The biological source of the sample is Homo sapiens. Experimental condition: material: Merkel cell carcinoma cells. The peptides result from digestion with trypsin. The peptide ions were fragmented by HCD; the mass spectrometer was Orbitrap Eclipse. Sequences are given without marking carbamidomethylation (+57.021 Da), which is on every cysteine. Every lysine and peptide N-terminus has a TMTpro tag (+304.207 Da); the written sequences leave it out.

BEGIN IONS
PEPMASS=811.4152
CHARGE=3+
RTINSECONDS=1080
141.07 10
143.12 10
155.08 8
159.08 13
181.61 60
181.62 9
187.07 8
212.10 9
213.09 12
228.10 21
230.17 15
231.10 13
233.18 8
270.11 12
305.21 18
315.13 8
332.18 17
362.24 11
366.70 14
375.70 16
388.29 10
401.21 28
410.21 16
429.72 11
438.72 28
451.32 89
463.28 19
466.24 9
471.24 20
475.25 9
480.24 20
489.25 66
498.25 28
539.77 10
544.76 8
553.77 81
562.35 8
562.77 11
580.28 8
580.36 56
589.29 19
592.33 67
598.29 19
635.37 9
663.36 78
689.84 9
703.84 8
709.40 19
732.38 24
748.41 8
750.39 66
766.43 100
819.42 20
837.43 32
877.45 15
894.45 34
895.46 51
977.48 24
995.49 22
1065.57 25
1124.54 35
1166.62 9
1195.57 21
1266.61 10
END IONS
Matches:
- GTEASSGTEAATGLEGEEK (confidence 99%)
Modified residues: only the fixed ones
Calculated mass: 2431.2211 Da
Precursor mass error: +1.1 ppm
Bonds covered: 17 of 18
From protein: pre-rRNA 2'-O-ribose RNA methyltransferase FTSJ3 (FTSJ3, Q8IY81)
Measured neutral mass: 2431.224 Da
Peak assignments: 451.32: y1, 580.36: y2, 709.40: y3, 766.43: y4, 895.46: y5, 1065.57: y7, 1166.62: y8, 362.24: b1, 463.28: b2, 592.33: b3, 663.36: b4, 750.39: b5, 837.43: b6, 894.45: b7, 995.49: b8, 1124.54: b9, 1195.57: b10, 1266.61: b11, 562.35: y2-H2O, 748.41: y4-H2O, 877.45: y5-H2O, 732.38: b5-H2O, 819.42: b6-H2O, 977.48: b8-H2O, 635.37: a4, 141.07: internal AS-H2O, 159.08: internal AS, 187.07: internal EG, 213.09: internal TE-H2O, 231.10: internal TE, 401.21: internal TGLE, 305.21: tag ion